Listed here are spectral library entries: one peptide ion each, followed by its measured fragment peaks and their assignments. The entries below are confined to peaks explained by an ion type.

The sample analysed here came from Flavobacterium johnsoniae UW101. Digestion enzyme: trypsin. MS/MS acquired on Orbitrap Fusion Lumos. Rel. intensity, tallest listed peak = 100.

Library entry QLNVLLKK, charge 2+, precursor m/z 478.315
101.0701=10% (a1)
129.1013=100% (y1-H2O)
130.0853=26% (y1-NH3)
147.1118=43% (y1)
186.1226=14% (internal-NV-CO)
213.1586=4% (internal-VL)
214.1173=14% (internal-NV)
214.1537=41% (a2)
224.1381=18% (b2-H2O)
225.1221=20% (b2-NH3)
228.1328=5% (internal-LN)
242.1487=14% (b2)
242.1849=24% (internal-LK)
257.1957=13% (y2-H2O)
258.1797=5% (y2-NH3)
275.2061=51% (y2)
326.2417=3% (internal-VLL)
327.2008=33% (internal-LNV)
338.1802=17% (b3-H2O)
339.1643=68% (b3-NH3)
355.2682=3% (internal-LLK)
356.1907=4% (b3)
357.7447=6% (y6(2+))
388.2894=32% (y3)
405.2630=3% (b7(2+))
437.2478=34% (b4-H2O)
438.2321=31% (b4-NH3)
440.2841=9% (internal-LNVL)
455.2583=4% (b4)
469.3104=69% (parent-H2O(2+))
483.3632=3% (y4-H2O)
501.3727=58% (y4)
550.3312=42% (b5-H2O)
600.4402=25% (y5)
663.4141=21% (b6-H2O)
697.4553=10% (y6-NH3)
714.4817=60% (y6)
791.5082=8% (b7-H2O)
809.5172=5% (b7)
827.5649=10% (y7)
Assignment confidence: 99%

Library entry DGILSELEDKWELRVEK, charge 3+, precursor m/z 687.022
159.0906=30% (immonium W)
173.0548=16% (b2)
173.1266=13% (internal-LS-CO)
183.1123=13% (internal-LS-H2O)
199.0694=11% (internal-SE-H2O)
201.1225=15% (internal-LS)
215.1376=22% (internal-EL-CO)
217.0807=57% (internal-SE)
225.1217=10% (internal-EL-H2O)
229.1172=13% (internal-VE)
243.1328=17% (internal-EL)
244.1289=19% (internal-DK)
245.0762=10% (internal-ED)
258.1435=34% (a3)
286.1387=69% (b3)
312.1540=24% (internal-LSE-H2O)
330.1639=34% (internal-LSE)
358.1590=19% (internal-LED)
531.3221=16% (y4)
559.2498=18% (internal-EDKW)
644.4079=44% (y5)
722.8919=32% (y11(2+))
773.4471=41% (y6)
787.4095=26% (y12(2+))
822.4154=15% (y13-NH3(2+))
830.9260=68% (y13(2+))
831.4285=100% (y13(2+) M+1)
887.4676=77% (y14(2+))
959.5262=94% (y7)
1087.6176=54% (y8)
1185.6217=16% (y9-NH3)
1202.6489=51% (y9)
1331.6871=41% (y10)
Assignment confidence: 99%

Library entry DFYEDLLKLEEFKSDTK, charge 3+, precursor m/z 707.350
201.1225=4% (internal-DL-CO)
217.0962=8% (y4-NH3(2+))
229.1172=8% (internal-DL)
235.1066=100% (a2)
242.1852=6% (internal-LK)
243.1327=4% (internal-LE)
245.0755=9% (internal-ED)
248.1594=34% (y2)
263.1012=18% (b2)
265.1167=12% (internal-YE-CO)
276.1699=6% (internal-FK)
293.1121=11% (internal-YE)
331.1610=4% (internal-KSD)
358.1592=12% (internal-EDL)
363.1850=5% (y3)
372.1738=4% (internal-LEE)
408.1389=24% (internal-YED)
450.2176=10% (y4)
478.2281=4% (internal-FKSD)
521.2222=4% (internal-YEDL)
578.3117=10% (y5)
612.8253=7% (y10(2+))
725.3809=9% (y6)
783.4238=5% (y13(2+))
836.4067=4% (y7-H2O)
847.9439=6% (y14(2+))
854.4233=10% (y7)
929.4734=10% (y15(2+))
983.4667=12% (y8)
1096.5477=25% (y9)
1224.6412=18% (y10)
1337.7235=5% (y11)
Assignment confidence: 99%

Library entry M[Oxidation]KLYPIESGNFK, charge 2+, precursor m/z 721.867
129.1012=42% (y1-H2O)
130.0851=8% (y1-NH3)
136.0746=8% (immonium Y)
147.1117=13% (y1)
183.1478=8% (internal-PI-CO)
211.1430=6% (internal-PI)
212.1380=28% (b2-CH4SO)
217.0806=6% (internal-ES)
261.1208=3% (internal-YP)
276.1361=44% (b2)
294.1798=10% (y2)
325.2215=15% (b3-CH4SO)
340.1848=11% (internal-PIE)
371.2089=13% (b3-H2O)
374.2051=4% (internal-LYP)
389.2197=45% (b3)
408.2216=5% (y3)
465.2440=12% (y4)
488.2850=8% (b4-CH4SO)
524.2856=4% (a4)
534.2676=6% (b4-H2O)
535.2542=4% (b4-NH3)
552.2771=44% (b4)
598.2818=8% (internal-PIESGN)
663.3071=7% (y6-H2O)
681.3172=18% (y6)
794.3995=5% (y7)
874.4307=8% (b7-NH3)
891.4519=100% (b7)
1036.5090=5% (y9-H2O)
1054.5142=48% (y9)
1167.5955=20% (y10)
Assignment confidence: 99%

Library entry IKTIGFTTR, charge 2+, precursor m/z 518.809
120.0796=8% (immonium F)
175.1177=6% (y1)
225.1584=4% (b2-NH3)
230.1489=2% (internal-KT)
242.1850=16% (b2)
325.2221=3% (b3-H2O)
343.2319=5% (b3)
360.1860=2% (y3-NH3)
377.2124=2% (y3)
453.2614=3% (y8-H2O(2+))
453.7557=2% (y8-NH3(2+))
462.2666=14% (y8(2+))
509.8045=3% (parent-H2O(2+))
524.2802=4% (y4)
581.3007=26% (y5)
694.3837=30% (y6)
777.4201=13% (y7-H2O)
795.4312=100% (y7)
923.5250=5% (y8)
Assignment confidence: 99%